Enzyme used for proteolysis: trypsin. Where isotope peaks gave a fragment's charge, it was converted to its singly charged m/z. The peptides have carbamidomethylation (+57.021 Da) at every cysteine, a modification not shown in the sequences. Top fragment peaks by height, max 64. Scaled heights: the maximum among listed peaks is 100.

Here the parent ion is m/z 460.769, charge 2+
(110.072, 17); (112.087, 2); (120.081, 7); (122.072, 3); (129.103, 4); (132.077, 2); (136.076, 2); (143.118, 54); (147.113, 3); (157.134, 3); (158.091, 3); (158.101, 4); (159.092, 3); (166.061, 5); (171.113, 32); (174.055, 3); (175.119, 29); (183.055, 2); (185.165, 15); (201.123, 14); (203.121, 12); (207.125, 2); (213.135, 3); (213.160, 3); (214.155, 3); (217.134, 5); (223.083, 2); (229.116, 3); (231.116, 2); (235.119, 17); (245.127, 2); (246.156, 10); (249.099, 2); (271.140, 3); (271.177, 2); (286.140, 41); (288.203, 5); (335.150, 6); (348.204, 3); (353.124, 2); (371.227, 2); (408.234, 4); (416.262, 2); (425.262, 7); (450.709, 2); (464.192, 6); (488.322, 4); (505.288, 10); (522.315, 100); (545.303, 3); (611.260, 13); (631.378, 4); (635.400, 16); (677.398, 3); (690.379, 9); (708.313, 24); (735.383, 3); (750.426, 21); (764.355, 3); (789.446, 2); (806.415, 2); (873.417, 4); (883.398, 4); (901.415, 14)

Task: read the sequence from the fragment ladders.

The precursor at m/z 460.769, charge 2+, has a neutral mass of 919.523 Da.

y series from the C-terminal end, starting value H2O + H+ (19.018):
y1 175.119: +156.101 = R
y2 288.203: +113.084 = L/I
y3 425.262: +137.059 = H
y4 522.315: +97.053 = P
y5 635.400: +113.085 = L/I
y6 750.426: +115.026 = D
Delta mass, final y ion to intact peptide (MH+): 170.10 = a gap (could be A + V, or G + L/I, in either order)

In the b series, reading runs from the N-terminus and begins at a proton (1.007):
b2 171.113: +170.106 = a gap (could be A + V, or G + L/I, in either order)
b3 286.140: +115.027 = D

Reading, N- to C-terminus: (170.106 Da)DLPHLR (unresolved stretches are given as masses). Any L could be I.

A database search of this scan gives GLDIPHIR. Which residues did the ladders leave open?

Gap 170.106 -> GL (170.106)
Whole peptide: calculated 919.524 Da, measured 919.523.

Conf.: 0.99
Peak assignments: y1 (175.119) | y2 (288.203) | y3 (425.262) | y4 (522.315) | y5 (635.400) | y6 (750.426) | b2 (171.113) | b3 (286.140) | y1-NH3 (158.091) | y2-NH3 (271.177) | y3-NH3 (408.234) | y4-NH3 (505.288) | a2 (143.118) | PH-CO internal (207.125) | PH internal (235.119) | IPH internal (348.204) | imm. H (110.072) | imm. R-NH3 (112.087)